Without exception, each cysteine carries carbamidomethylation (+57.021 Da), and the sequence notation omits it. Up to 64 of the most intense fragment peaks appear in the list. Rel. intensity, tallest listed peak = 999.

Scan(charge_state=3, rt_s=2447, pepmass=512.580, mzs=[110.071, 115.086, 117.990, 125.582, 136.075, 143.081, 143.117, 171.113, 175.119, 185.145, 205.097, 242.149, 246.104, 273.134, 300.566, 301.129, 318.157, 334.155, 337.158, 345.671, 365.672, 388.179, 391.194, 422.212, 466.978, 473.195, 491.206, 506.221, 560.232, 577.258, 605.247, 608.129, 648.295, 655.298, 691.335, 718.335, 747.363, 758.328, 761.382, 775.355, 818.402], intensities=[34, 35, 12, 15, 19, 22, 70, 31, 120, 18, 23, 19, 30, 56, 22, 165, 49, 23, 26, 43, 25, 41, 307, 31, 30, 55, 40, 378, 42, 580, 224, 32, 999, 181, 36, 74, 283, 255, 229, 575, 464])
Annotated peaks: 175.119 -> y1, 391.194 -> y3, 506.221 -> y4, 577.258 -> y5, 648.295 -> y6, 761.382 -> y7, 818.402 -> y8, 301.129 -> b2, 491.206 -> b3, 246.104 -> b3++, 605.247 -> b4, 718.335 -> b5, 775.355 -> b6, 388.179 -> b6++, 560.232 -> y5-NH3, 473.195 -> b3-H2O, 758.328 -> b6-NH3, 273.134 -> a2, 747.363 -> a6, 115.086 -> internal AA-CO, 143.081 -> internal AA, 143.117 -> internal IG-CO, 171.113 -> internal IG, 242.149 -> internal GIA, 110.071 -> Imm-H, 136.075 -> Imm-Y
Match: HYW[Trp->Kynurenin]NIGIAADTDR
Assignment confidence: good, 90%
Modified residues: oxidation to kynurenine on W3; Formula: C67H98N20O22; Theoretical neutral mass: 1534.7165 Da; Explained intensity: 90%; Bonds covered: 10 of 12; Protein's organism: Staphylococcus aureus

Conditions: Species of origin: Staphylococcus aureus. The peptides result from digestion with trypsin. Instrument: Orbitrap Fusion Lumos.